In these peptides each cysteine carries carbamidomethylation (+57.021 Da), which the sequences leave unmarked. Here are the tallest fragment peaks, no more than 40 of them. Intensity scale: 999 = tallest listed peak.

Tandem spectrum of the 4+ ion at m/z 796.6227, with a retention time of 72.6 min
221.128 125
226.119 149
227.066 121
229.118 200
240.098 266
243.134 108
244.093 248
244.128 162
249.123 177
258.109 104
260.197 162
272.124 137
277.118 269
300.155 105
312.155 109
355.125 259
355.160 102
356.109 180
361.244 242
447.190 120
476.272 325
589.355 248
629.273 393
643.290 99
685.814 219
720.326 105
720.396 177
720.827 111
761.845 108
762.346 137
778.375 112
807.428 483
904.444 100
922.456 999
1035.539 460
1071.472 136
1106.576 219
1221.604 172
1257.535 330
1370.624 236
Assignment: N[+0.9840]GVEEIQHYGELSTFEQDALDSMLDTLK, 0.95
Formula: C137H211N33O52S; Calculated monoisotopic mass: 3182.4602 Da; Mass error: +0.5 ppm; Explained intensity: 85%; Backbone bonds with an ion: 15 of 27; Protein match: Malate dehydrogenase (mdh, B6EL39); Taxon: Aliivibrio salmonicida; Residues whose order the peaks leave open: N1-V3, E4-I6, Q7-Y9, G10-E11, S13-Q17, L27-K28
Fragment assignments: 922.456: y_8, 807.428: y_7, 1035.539: y_9, 629.273: b_11(2+), 1257.535: b_11, 476.272: y_4, 277.118: internal FE, 240.098: internal EQ-H2O, 244.093: internal QD, 589.355: y_5, 361.244: y_3, 1370.624: b_12, 685.814: b_12(2+), 1106.576: y_10, 229.118: internal VE, 249.123: internal TF, 720.396: y_6, 1221.604: y_11, 260.197: y_2, 244.128: a_3, 272.124: b_3, 1071.472: b_9, 221.128: internal TF-CO, 447.190: internal LDSM, 720.827: b_13-H2O(2+) isotope, 243.134: internal EI, 720.326: b_13-H2O(2+), 300.155: internal GEL, 258.109: internal EQ, 904.444: y_8-H2O, 643.290: b_6

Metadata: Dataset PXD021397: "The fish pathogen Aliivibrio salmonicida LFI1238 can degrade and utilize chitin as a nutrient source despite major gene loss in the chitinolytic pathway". The sample under study is from Aliivibrio salmonicida LFI1238. Proteins were subjected to digestion with trypsin. Acquisition details: instrument Q Exactive, fragmentation HCD.